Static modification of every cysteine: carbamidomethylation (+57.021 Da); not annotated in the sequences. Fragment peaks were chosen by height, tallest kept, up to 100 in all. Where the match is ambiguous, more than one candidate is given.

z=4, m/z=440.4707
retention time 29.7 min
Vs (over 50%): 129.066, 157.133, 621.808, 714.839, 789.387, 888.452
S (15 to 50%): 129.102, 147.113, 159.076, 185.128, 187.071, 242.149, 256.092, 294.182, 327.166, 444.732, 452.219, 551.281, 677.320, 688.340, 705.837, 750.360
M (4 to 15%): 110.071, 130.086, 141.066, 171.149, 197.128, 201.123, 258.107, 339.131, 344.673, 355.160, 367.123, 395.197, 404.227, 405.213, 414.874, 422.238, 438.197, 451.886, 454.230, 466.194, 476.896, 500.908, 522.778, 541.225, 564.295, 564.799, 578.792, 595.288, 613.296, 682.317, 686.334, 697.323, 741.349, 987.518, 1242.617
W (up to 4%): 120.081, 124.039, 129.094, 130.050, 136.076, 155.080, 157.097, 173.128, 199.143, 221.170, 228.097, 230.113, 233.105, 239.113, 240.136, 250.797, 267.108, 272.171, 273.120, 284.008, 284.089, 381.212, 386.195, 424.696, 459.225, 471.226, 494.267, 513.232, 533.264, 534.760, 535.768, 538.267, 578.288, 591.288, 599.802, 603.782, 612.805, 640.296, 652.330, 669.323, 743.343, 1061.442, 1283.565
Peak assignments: 147.113 = y1, 294.182 = y2, 422.238 = y3, 551.281 = y4, 688.340 = y5, 344.673 = y5(2+), 789.387 = y6, 395.197 = y6(2+), 888.452 = y7, 444.732 = y7(2+), 987.518 = y8, 494.267 = y8(2+), 522.778 = y9(2+), 129.066 = b2, 242.149 = b3, 669.323 = b14(2+), 129.102 = y1-H2O, 130.086 = y1-NH3, 404.227 = y3-H2O, 405.213 = y3-NH3, 386.195 = y6-H2O(2+), 564.295 = y10-H2O(2+), 1242.617 = y11-H2O, 621.808 = y11-H2O(2+), 686.334 = y12-H2O(2+), 714.839 = y13-H2O(2+), 750.360 = y14-H2O(2+), 141.066 = internal TG-H2O, 157.097 = internal GV, 157.133 = internal AL-CO, 159.076 = internal TG, 171.149 = internal VV-CO, 173.128 = internal VT-CO, 185.128 = internal AL, 187.071 = internal GE, 199.143 = internal VV, 201.123 = internal VT, 230.113 = internal EQ-CO, 239.113 = internal TH, 258.107 = internal EQ, 267.108 = internal HE, 110.071 = immonium H, 120.081 = immonium F, 564.799 = y10-H2O(2+) isotope
Putative peptide: GALAGEDTGVVTHEQFK
Estimated probability: 99%
Modified residues: none
Calculated mass: 1757.8584 Da
Precursor mass error: -2.7 ppm
Protein: Serine/threonine-protein kinase PAK 6 (PAK6, Q9NQU5)
Protein positions: 375-391
Organism: Homo sapiens

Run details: The sample analysed here came from Homo sapiens. Proteolysis was carried out with trypsin. Note that fragmentation was by HCD.